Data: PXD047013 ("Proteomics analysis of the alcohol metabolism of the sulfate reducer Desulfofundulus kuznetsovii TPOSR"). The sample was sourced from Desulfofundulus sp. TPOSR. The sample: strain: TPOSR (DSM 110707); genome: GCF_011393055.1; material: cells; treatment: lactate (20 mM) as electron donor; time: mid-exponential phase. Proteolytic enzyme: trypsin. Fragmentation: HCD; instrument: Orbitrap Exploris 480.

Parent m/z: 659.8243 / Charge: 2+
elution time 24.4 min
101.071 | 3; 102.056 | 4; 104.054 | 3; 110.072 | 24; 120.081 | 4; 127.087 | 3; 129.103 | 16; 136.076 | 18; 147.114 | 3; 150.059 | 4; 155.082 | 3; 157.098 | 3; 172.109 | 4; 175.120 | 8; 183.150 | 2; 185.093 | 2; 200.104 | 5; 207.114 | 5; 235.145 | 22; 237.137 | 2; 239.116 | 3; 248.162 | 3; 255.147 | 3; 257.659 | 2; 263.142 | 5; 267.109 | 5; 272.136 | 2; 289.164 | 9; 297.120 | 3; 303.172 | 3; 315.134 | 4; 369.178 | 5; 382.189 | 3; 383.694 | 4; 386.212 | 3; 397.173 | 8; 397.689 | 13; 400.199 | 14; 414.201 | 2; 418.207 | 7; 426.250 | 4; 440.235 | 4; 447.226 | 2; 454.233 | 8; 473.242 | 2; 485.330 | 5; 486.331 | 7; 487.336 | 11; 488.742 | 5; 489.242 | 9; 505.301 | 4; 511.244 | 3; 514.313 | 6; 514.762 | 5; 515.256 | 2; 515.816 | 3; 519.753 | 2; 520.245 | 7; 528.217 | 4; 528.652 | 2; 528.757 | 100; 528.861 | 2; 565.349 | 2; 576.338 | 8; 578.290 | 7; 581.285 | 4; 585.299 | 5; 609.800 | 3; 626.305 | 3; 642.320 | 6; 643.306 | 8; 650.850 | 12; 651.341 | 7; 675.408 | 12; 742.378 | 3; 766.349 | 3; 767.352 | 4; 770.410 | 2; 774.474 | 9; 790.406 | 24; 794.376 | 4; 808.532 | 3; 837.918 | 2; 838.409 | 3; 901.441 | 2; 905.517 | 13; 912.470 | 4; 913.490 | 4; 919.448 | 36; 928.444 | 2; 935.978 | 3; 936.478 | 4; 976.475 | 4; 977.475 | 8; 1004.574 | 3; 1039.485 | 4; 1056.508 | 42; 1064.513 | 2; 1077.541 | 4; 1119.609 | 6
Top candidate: YVHEGRWQIM, secure
Mods: none
Formula: C60H87N17O15S
Theoretical neutral mass: 1317.6288 Da
Explained intensity: 48%
Bonds covered: 7 of 9
Precursor neutral mass: 1317.634 Da
Termini: one end was not made by the enzyme
Peak annotations: 101.071 Imm-Q; 102.056 Imm-E; 104.054 Imm-M; 110.072 Imm-H; 136.076 Imm-Y; 150.059 y1; 235.145 a2; 237.137 VH internal; 239.116 HE-CO internal; 263.142 b2; 267.109 HE internal; 382.189 b3-H2O; 400.199 b3; 519.753 b8-H2O++; 520.245 b8-NH3++; 528.757 b8++; 578.290 y9++; 585.299 b9++; 790.406 y6; 901.441 y7-H2O; 919.448 y7; 928.444 b7; 1039.485 b8-NH3; 1056.508 b8